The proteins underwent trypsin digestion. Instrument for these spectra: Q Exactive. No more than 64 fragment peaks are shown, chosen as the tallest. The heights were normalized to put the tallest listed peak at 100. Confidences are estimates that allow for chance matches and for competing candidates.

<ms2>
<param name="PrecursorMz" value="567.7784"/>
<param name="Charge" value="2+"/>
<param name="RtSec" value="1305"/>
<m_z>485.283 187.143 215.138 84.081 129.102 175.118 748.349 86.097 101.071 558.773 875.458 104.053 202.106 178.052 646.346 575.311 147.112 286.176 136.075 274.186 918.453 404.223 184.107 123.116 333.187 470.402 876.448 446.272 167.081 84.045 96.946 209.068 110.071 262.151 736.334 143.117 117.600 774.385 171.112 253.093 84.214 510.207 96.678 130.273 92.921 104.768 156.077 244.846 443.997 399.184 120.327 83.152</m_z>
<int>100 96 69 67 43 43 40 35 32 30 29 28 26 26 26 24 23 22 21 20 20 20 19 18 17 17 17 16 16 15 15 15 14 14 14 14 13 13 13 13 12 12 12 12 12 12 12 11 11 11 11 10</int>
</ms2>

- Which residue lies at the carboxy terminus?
  Arginine, written R.

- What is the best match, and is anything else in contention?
  QMTQAELASR, near certain

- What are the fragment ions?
  175.118 [y1] | 86.097 [Imm-L/I] | 101.071 [a1] | 558.773 [parent-H2O++] | 875.458 [y8] | 104.053 [Imm-M] | 646.346 [y6] | 575.311 [y5] | 333.187 [y3] | 446.272 [y4] | 84.045 [Imm-E-H2O] | 262.151 [y2]

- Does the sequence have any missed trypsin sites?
  Zero missed sites.

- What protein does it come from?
  HTH cro/C1-type domain-containing protein (NITMOv2_4281, A0A0K2GI62), residues 20 to 29.

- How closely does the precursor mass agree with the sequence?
  The error is -6.7 ppm relative to the theoretical m/z of 567.7822.

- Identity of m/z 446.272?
  Ion: y4. m/z: 446.272. Corresponds to the last 4 residues (LASR), charge 1+.